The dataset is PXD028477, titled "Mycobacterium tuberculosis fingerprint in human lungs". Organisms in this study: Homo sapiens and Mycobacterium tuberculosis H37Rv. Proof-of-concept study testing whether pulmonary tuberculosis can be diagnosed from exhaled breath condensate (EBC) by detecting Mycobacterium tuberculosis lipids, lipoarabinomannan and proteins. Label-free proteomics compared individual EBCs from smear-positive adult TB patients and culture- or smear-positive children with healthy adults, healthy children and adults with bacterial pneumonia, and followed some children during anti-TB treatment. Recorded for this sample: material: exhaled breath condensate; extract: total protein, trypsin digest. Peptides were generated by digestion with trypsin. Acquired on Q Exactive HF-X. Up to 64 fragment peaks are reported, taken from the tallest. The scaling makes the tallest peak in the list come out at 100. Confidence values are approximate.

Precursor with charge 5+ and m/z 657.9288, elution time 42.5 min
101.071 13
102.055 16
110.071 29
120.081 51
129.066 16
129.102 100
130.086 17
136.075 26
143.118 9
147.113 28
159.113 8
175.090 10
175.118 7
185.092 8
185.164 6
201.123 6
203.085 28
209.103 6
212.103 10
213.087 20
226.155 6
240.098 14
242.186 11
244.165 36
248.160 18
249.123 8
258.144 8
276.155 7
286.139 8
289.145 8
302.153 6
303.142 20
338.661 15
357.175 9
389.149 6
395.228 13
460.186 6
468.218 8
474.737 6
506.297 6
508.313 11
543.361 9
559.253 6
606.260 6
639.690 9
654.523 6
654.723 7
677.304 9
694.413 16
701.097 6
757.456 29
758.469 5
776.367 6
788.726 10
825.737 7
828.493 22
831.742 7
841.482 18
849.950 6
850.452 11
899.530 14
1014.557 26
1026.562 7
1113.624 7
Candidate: QQTQHAVEGDC[Carbamidomethyl]DIHVLK[Carbamidomethyl]QDGQFSVLFTK [20%]; QQTQHAVEGDC[Carbamidomethyl]DIH[Carbamidomethyl]VLKQDGQFSVLFTK [10%]
Positional isomers that this scan does not fully resolve.
Annotated peaks, assuming the first:
101.071 → a1
102.055 → Imm-E
110.071 → Imm-H
120.081 → Imm-F
129.102 → y1-H2O
130.086 → y1-NH3
147.113 → y1
240.098 → b2-NH3
248.160 → y2
286.139 → int. VEG
303.142 → b5-H2O^2+
338.661 → b6-H2O^2+
357.175 → int. AVEG
389.149 → int. C[Carbamidomethyl]DI
395.228 → y3
468.218 → b4-H2O
508.313 → y4
606.260 → b5-NH3
639.690 → y16^3+
654.523 → precursor-NH3^5+
654.723 → precursor-NH3^5+ iso1
677.304 → b6-NH3
694.413 → y6
776.367 → b7-NH3
788.726 → y20^3+
831.742 → y21^3+
841.482 → y7
1026.562 → y9